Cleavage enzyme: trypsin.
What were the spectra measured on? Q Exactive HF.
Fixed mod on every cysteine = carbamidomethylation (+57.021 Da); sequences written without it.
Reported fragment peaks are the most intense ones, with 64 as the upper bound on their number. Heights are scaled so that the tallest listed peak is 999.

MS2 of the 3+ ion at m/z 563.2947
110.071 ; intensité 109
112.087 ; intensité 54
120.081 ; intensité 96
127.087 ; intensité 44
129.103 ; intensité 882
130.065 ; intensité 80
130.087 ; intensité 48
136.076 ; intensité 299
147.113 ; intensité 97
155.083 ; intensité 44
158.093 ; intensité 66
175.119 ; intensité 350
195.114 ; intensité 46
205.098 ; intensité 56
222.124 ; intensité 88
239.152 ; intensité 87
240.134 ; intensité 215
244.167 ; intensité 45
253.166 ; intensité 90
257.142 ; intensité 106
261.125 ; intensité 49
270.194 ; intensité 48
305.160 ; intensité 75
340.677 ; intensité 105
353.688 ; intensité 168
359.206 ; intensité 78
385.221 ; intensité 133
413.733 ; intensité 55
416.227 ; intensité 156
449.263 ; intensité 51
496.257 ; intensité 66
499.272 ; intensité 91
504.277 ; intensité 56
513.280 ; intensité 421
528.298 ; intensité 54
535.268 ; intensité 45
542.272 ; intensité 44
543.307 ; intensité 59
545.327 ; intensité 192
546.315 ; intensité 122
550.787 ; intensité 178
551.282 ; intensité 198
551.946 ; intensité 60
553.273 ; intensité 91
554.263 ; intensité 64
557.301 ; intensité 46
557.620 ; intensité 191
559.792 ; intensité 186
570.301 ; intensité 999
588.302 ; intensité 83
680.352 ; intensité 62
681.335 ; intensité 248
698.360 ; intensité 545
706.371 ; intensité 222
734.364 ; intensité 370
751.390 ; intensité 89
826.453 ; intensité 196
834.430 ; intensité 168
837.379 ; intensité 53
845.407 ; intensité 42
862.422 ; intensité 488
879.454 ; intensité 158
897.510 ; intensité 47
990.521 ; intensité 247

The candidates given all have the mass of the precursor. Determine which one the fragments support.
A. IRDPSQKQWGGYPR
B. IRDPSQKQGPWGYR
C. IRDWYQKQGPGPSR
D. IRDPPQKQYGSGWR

Candidate C.

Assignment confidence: 0.99
Assigned peaks:
y1	175.119
y3	359.206
y4	416.227
y5	513.280
y5^2	257.142
y6	570.301
y7	698.360
y8	826.453
y8^2	413.733
b2	270.194
b3	385.221
b5	734.364
b6	862.422
b7	990.521
b8^2	559.792
b9^2	588.302
y1-17	158.093
y5-17	496.257
y6-17	553.273
y7-18	680.352
y7-17	681.335
y7-18^2	340.677
b2-17	253.166
b2-17^2	127.087
b8-18^2	550.787
b8-17^2	551.282
a5	706.371
a6	834.430
p-17^3	557.620
internal GP	155.083
immonium R-17	112.087
immonium Y	136.076